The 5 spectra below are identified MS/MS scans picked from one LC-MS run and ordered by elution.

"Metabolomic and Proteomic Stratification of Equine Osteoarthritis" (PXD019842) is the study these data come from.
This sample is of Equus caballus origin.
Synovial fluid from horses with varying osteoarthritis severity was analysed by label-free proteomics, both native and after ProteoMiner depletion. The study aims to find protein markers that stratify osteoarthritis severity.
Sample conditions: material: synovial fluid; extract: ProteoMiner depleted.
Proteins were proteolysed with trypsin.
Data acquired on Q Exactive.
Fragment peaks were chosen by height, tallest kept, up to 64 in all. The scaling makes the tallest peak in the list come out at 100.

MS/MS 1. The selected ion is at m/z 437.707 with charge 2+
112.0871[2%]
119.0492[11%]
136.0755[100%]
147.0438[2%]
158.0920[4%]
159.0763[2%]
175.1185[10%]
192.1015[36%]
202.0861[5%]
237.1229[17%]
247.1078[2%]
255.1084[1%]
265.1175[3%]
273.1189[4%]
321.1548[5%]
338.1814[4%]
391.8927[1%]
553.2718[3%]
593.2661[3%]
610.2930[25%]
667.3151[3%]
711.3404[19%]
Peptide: YTGNTYR (99%)
Molecular formula: C38H55N11O13; Share of listed intensity explained: 78%; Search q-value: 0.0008; Taxon: Equus caballus; Order not fixed by the main ion series: N4-T5
Peak assignments: immonium R-NH3 = 112.0871; immonium Y = 136.0755; y1-NH3 = 158.0920; int(TG) = 159.0763; y1 = 175.1185; a2 = 237.1229; b2-H2O = 247.1078; int(TGN-H2O) = 255.1084; b2 = 265.1175; int(TGN) = 273.1189; y2-NH3 = 321.1548; y2 = 338.1814; y4 = 553.2718; y5-NH3 = 593.2661; y5 = 610.2930; y6 = 711.3404

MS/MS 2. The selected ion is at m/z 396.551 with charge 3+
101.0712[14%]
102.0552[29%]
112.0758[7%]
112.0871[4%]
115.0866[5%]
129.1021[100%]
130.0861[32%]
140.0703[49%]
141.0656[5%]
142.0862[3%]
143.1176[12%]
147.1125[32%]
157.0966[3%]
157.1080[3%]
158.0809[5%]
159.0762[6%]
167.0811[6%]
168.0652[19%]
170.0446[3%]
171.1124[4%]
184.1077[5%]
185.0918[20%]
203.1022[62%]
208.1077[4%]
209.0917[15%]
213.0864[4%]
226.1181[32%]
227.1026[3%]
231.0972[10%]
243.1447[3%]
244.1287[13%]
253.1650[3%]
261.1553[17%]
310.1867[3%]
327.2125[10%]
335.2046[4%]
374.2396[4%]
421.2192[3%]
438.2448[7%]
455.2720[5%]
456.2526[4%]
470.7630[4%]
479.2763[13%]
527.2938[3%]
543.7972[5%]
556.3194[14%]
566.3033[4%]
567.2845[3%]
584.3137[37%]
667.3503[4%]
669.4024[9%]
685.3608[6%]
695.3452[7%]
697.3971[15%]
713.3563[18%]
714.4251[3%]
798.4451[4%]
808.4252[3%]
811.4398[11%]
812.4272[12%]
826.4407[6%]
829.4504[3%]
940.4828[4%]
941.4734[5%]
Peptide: ERKAALQDEK (90%)
Molecular formula: C49H86N16O18; Share of listed intensity explained: 31%; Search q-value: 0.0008; Taxon: Equus caballus; Order not fixed by the main ion series: E1-A4, Q7-E9
Peak assignments: immonium Q = 101.0712; a1 = 102.0552; immonium R-NH3 = 112.0871; y1-H2O = 129.1021; y1-NH3 = 130.0861; y1 = 147.1125; b4^2 = 243.1447; b6^2 = 335.2046; b5 = 556.3194; b6 = 669.4024

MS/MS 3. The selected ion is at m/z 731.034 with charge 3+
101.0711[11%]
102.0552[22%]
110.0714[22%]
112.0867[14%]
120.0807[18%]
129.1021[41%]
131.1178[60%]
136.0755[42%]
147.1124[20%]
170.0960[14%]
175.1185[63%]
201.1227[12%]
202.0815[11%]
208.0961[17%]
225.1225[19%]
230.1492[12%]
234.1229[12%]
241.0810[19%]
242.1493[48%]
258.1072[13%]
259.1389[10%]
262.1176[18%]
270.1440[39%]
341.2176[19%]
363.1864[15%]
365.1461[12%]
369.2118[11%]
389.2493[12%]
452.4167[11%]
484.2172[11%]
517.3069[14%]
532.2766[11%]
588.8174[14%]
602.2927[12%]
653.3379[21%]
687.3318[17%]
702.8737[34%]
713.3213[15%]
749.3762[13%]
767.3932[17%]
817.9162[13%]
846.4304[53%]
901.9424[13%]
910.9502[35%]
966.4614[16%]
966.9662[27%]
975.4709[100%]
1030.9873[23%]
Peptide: IQEEGTEVELTGRGSSEITR (99%)
Molecular formula: C89H151N27O37; Share of listed intensity explained: 55%; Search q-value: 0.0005; Taxon: Equus caballus; Order not fixed by the main ion series: I1-Q2, T11-R13, G14-E17, I18-T19
Peak assignments: immonium Q = 101.0711; immonium E = 102.0552; immonium R-NH3 = 112.0867; y1 = 175.1185; b2-NH3 = 225.1225; b2 = 242.1493; int(QE) = 258.1072; y2-NH3 = 259.1389; y3 = 389.2493; y10^2 = 532.2766; y11^2 = 588.8174; y12^2 = 653.3379; y13^2 = 702.8737; y7 = 749.3762; y14^2 = 767.3932; y15^2 = 817.9162; y16^2 = 846.4304; y17-H2O^2 = 901.9424; y17^2 = 910.9502; y18-H2O^2 = 966.4614; y18-NH3^2 = 966.9662; y18^2 = 975.4709; y19-NH3^2 = 1030.9873

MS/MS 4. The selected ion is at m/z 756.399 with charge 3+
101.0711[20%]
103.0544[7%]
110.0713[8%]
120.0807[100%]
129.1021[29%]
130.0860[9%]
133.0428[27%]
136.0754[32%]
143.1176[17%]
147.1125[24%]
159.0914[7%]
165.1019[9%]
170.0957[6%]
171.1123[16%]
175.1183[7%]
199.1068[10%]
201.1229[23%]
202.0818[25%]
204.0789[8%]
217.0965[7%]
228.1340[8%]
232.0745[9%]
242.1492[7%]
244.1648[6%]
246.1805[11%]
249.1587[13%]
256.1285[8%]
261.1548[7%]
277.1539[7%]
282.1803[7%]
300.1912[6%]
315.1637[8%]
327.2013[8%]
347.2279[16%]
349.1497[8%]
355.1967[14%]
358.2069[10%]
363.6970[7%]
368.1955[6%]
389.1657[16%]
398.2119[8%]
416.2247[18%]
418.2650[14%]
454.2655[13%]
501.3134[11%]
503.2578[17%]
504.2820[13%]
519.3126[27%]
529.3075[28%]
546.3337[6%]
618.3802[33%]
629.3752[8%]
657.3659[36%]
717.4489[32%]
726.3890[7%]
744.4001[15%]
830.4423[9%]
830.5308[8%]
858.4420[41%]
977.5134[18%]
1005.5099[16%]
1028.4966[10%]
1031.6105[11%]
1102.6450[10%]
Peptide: RTGTLQSNFC(+57.02)ASNLVVTATVK (99%)
Molecular formula: C96H163N29O32S; Share of listed intensity explained: 74%; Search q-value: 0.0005; Taxon: Equus caballus; Order not fixed by the main ion series: R1-T4, S12-N13
Peak assignments: immonium Q = 101.0711; immonium F = 120.0807; y1-H2O = 129.1021; y1-NH3 = 130.0860; immonium C(cam) = 133.0428; y1 = 147.1125; y4-NH3^2 = 201.1229; int(SN) = 202.0818; int(C(+57.02)A-CO) = 204.0789; int(NL) = 228.1340; int(C(+57.02)A) = 232.0745; int(LQ) = 242.1492; y2 = 246.1805; int(VVT-H2O) = 282.1803; int(VVT) = 300.1912; int(SNL) = 315.1637; int(NLV) = 327.2013; y3 = 347.2279; int(SNF) = 349.1497; b7-H2O^2 = 363.6970; b4-H2O = 398.2119; b4 = 416.2247; y4 = 418.2650; a5 = 501.3134; b9^2 = 503.2578; y5 = 519.3126; b5 = 529.3075; y6 = 618.3802; a6 = 629.3752; b6 = 657.3659; y7 = 717.4489; b7-H2O = 726.3890; b7 = 744.4001; a8 = 830.4423; y8 = 830.5308; b8 = 858.4420; a9 = 977.5134; b9 = 1005.5099; y10 = 1031.6105; y11 = 1102.6450

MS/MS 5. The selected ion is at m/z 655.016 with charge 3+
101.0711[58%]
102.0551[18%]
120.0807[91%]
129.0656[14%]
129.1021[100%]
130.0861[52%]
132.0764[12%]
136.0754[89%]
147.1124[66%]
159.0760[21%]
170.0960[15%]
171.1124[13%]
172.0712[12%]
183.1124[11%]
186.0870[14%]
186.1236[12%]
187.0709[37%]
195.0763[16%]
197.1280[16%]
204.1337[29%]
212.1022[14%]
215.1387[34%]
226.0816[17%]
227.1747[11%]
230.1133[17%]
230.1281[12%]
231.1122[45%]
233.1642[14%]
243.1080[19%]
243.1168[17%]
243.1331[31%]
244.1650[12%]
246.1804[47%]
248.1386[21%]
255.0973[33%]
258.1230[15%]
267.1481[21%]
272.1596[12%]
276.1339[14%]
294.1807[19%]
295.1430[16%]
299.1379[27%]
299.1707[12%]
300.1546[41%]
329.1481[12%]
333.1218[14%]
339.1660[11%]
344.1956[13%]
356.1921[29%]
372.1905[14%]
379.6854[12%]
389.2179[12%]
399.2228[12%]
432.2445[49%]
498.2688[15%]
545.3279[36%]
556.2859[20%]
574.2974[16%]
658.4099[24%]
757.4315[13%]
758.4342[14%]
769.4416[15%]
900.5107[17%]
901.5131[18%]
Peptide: QFLGQM(+15.99)TQLNQLLGEVK (99%)
Molecular formula: C86H143N23O27S; Share of listed intensity explained: 51%; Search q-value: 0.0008; Taxon: Equus caballus; Order not fixed by the main ion series: Q1-F2, G4-Q5, M6-L9, N10-Q11, G14-E15
Peak assignments: a1 = 101.0711; immonium E = 102.0551; immonium F = 120.0807; y1-H2O = 129.1021; y1-NH3 = 130.0861; y1 = 147.1124; y2 = 246.1804; a2 = 248.1386; b2-H2O = 258.1230; b2 = 276.1339; int(LGQ) = 299.1707; int(LGE) = 300.1546; int(GQM(+15.99)) = 333.1218; int(QLN) = 356.1921; b3-NH3 = 372.1905; b3 = 389.2179; int(LGEV) = 399.2228; y4 = 432.2445; y5 = 545.3279; b5-H2O = 556.2859; b5 = 574.2974; y6 = 658.4099; y7-NH3 = 769.4416; y8 = 900.5107; y8 isotope = 901.5131